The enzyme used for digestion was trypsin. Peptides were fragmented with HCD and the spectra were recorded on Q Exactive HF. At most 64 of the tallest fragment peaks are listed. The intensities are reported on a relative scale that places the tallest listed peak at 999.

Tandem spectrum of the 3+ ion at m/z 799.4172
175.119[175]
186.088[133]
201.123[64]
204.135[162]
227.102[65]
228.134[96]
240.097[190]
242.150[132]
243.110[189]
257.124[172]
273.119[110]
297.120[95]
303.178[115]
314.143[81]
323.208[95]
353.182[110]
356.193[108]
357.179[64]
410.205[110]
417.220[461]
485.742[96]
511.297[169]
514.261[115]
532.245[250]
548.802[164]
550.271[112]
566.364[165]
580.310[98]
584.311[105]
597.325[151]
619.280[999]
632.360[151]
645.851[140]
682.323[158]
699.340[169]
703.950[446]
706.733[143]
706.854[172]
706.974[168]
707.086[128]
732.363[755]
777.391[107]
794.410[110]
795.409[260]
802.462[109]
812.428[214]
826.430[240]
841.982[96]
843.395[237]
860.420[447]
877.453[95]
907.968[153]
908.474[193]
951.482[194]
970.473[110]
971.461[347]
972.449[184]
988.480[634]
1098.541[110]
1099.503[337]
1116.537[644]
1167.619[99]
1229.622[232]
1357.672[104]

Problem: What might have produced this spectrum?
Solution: {"ISNAQGQLLNQLQQQLSDNQR": "99%"}

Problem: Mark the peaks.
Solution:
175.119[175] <y1>
186.088[133] <int. NA>
201.123[64] <b2>
204.135[162] <unassigned>
227.102[65] <unassigned>
228.134[96] <int. LN>
240.097[190] <unassigned>
242.150[132] <int. QL>
243.110[189] <int. NQ>
257.124[172] <int. QQ>
273.119[110] <int. SNA>
297.120[95] <unassigned>
303.178[115] <y2>
314.143[81] <int. NAQ>
323.208[95] <unassigned>
353.182[110] <unassigned>
356.193[108] <int. LNQ>
357.179[64] <unassigned>
410.205[110] <unassigned>
417.220[461] <y3>
485.742[96] <y8-H2O++>
511.297[169] <unassigned>
514.261[115] <b5>
532.245[250] <y4>
548.802[164] <unassigned>
550.271[112] <unassigned>
566.364[165] <unassigned>
580.310[98] <unassigned>
584.311[105] <unassigned>
597.325[151] <unassigned>
619.280[999] <y5>
632.360[151] <unassigned>
645.851[140] <unassigned>
682.323[158] <unassigned>
699.340[169] <b7>
703.950[446] <unassigned>
706.733[143] <unassigned>
706.854[172] <unassigned>
706.974[168] <unassigned>
707.086[128] <unassigned>
732.363[755] <y6>
777.391[107] <unassigned>
794.410[110] <b8-H2O>
795.409[260] <unassigned>
802.462[109] <unassigned>
812.428[214] <b8>
826.430[240] <unassigned>
841.982[96] <unassigned>
843.395[237] <y7-NH3>
860.420[447] <y7>
877.453[95] <unassigned>
907.968[153] <unassigned>
908.474[193] <b9-NH3>
951.482[194] <unassigned>
970.473[110] <y8-H2O>
971.461[347] <y8-NH3>
972.449[184] <unassigned>
988.480[634] <y8>
1098.541[110] <unassigned>
1099.503[337] <y9-NH3>
1116.537[644] <y9>
1167.619[99] <b11>
1229.622[232] <y10>
1357.672[104] <y11>

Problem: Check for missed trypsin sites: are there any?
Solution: None were missed.